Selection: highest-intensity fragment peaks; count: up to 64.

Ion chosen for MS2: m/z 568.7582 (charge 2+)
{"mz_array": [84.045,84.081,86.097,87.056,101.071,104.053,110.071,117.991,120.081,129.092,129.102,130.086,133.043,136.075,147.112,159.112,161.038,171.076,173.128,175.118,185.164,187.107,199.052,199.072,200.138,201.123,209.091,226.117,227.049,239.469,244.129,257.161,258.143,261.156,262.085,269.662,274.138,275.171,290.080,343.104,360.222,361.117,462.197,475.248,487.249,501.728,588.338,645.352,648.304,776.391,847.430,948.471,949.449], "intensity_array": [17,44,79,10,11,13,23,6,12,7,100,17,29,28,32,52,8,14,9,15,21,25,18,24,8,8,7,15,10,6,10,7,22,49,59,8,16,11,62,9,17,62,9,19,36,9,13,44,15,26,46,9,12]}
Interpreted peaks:
m/z 147.112: y1 +K
m/z 261.156: y2 +N
m/z 360.222: y3 +V
m/z 475.248: y4 +D
m/z 588.338: y5 +L
m/z 645.352: y6 +G
m/z 776.391: y7 +M
m/z 847.430: y8 +A
m/z 290.080: b2 +C(cam)E
m/z 361.117: b3 +A
m/z 129.102: y1-H2O
m/z 130.086: y1-NH3
m/z 244.129: y2-NH3
m/z 343.104: b3-H2O
m/z 133.043: a1
m/z 262.085: a2
m/z 84.045: E-H2O immonium
m/z 84.081: K-NH3 immonium
m/z 86.097: L/I immonium
m/z 87.056: N immonium
m/z 104.053: M immonium
Sequence: C(cam)EAMGLDVNK (confidence 99%)
Chemical formula: C45H77N13O17S2; Error: +1.5 ppm; Bond coverage: 8 of 9; Source protein: Fructose-1,6-bisphosphatase (glpX, A0ABM5M2E3); Organism: Bacillus atrophaeus; Observed mass: 1135.502 Da; Residues the ladder does not order: C1-E2

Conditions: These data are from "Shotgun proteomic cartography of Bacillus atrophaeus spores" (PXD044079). Sample origin: Bacillus atrophaeus ATCC 9372. Protein cleavage by trypsin. Instrument for these spectra: Q Exactive HF.